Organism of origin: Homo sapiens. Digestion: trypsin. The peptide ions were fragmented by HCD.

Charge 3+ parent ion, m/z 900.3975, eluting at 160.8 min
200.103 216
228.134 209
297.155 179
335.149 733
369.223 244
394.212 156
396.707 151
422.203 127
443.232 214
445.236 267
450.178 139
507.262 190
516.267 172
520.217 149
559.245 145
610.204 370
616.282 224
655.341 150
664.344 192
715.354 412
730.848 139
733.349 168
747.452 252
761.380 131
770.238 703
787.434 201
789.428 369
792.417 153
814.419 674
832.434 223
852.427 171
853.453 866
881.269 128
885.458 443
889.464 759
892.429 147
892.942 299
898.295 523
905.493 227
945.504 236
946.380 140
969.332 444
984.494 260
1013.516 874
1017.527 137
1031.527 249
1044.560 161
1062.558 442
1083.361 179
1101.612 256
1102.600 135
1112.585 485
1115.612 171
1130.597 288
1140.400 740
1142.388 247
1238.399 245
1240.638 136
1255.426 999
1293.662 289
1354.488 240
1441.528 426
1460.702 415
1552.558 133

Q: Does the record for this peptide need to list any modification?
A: Yes. Modification entry: carbamidomethylation on C21, carbamidomethylation on C22 and carbamidomethylation on C24.

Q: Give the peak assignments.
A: 335.149 is y2 +C[Carbamidomethyl]R; 450.178 is y3 +D; 610.204 is y4 +C[Carbamidomethyl]; 770.238 is y5 +C[Carbamidomethyl]; 898.295 is y6 +Q; 969.332 is y7 +A; 1140.400 is y9 +GN; 1255.426 is y10 +D; 1354.488 is y11 +V; 1441.528 is y12 +S; 832.434 is b9; 1031.527 is b11 +AQ; 516.267 is b11²⁺; 1130.597 is b12 +V; 881.269 is y6-NH3; 1238.399 is y10-NH3; 1552.558 is y13-NH3; 422.203 is b5-H2O; 616.282 is b7-H2O; 715.354 is b8-H2O; 814.419 is b9-H2O; 885.458 is b10-H2O; 443.232 is b10-H2O²⁺; 1013.516 is b11-H2O; 507.262 is b11-H2O²⁺; 1112.585 is b12-H2O; 1240.638 is b13-H2O; 664.344 is b14-H2O²⁺; 892.429 is b19-H2O²⁺; 892.942 is b19-NH3²⁺; 1102.600 is a12; 200.103 is int AQ; 228.134 is int QV

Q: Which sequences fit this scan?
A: EPGGVGHVVAQVQSVDGNAQC[Carbamidomethyl]C[Carbamidomethyl]DC[Carbamidomethyl]R (prob. 0.99)

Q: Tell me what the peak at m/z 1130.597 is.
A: m/z: 1130.597 | Ion: b12 | Description: the first 12 residues (EPGGVGHVVAQV), charge 1+

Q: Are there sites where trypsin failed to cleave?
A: None present.

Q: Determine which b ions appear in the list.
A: b9, b11 and b12.